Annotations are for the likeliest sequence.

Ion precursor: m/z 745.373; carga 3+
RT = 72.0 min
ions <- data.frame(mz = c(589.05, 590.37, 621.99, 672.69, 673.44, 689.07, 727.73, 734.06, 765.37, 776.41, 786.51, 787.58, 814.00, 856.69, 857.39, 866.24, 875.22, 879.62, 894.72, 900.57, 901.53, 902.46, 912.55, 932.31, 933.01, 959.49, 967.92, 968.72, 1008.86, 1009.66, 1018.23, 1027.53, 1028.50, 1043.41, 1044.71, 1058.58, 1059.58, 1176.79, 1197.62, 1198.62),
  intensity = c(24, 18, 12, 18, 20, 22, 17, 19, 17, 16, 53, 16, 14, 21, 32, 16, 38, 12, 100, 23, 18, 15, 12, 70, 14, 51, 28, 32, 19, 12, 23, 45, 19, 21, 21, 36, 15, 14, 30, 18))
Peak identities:
m/z 590.37: y6
m/z 786.51: y8 +PV
m/z 900.57: y9 +N
m/z 1176.79: y11 +FE
m/z 589.05: y11²⁺
m/z 875.22: y17²⁺
m/z 967.92: y18²⁺ +W
m/z 959.49: b9
m/z 1058.58: b10 +V
m/z 879.62: b16²⁺
m/z 1044.71: b20²⁺
m/z 814.00: b15-H2O²⁺
m/z 787.58: y8 isotope
m/z 1059.58: b10 isotope
Candidates:
1. TVVWN[+0.9840]GPM[+15.9949]GVFENPVLATGTK 0.80

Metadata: Cell pellets sonicated, proteins separated by SDS-PAGE with in-gel digestion, or S-Trap plus basic pH reversed-phase fractionation for pairwise pellets; supernatants enriched with StrataClean beads then gel. C18 nanoLC, CID data-dependent MS/MS on LTQ Orbitrap, Velos Pro or Elite. The sample: medium: YCFA medium. The proteins had been digested by trypsin. Peptide fragmentation: CID. Fragments were measured at unit resolution, so match them within 0.5 m/z.